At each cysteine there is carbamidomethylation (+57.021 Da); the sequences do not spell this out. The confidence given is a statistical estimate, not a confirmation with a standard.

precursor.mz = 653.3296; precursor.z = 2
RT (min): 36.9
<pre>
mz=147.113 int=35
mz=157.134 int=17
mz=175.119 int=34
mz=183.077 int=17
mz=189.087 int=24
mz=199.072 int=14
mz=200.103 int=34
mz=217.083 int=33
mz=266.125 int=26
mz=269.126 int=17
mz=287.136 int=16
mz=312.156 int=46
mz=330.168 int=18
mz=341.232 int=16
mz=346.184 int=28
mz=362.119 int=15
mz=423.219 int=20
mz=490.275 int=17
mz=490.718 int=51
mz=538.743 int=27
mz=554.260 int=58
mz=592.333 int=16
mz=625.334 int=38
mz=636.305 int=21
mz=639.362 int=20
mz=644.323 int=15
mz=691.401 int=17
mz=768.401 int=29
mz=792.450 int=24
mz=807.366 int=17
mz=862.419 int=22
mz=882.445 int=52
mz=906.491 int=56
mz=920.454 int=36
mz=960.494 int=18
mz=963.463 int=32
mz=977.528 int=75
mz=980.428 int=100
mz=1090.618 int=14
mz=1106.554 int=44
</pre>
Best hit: AQSVLEQCKDK [very strong]
Modifications: only the fixed ones | Chemical formula: C53H92N16O20S | Monoisotopic mass: 1304.6395 Da | Precursor mass error: +4.0 ppm | Explained intensity: 19% | Bond coverage: 5 of 10 | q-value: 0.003 | Peptide ends: one end was not made by the enzyme
Explained peaks:
ion	m/z
y1+	147.113
y6+	807.366
y7+	920.454
y9+	1106.554
b2+	200.103
b3+	287.136
b2-NH3+	183.077
b3-H2O+	269.126
precursor-H2O++	644.323

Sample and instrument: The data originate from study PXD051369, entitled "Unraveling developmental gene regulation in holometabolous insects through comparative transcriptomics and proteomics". Organism of origin: Bombyx mori. Sample details: material: whole animal; time: pupa, day 3 post-pupation; stage: pupa. The digest was prepared with trypsin. Mass spectrometer: Orbitrap Exploris 480. Fragmentation method: HCD.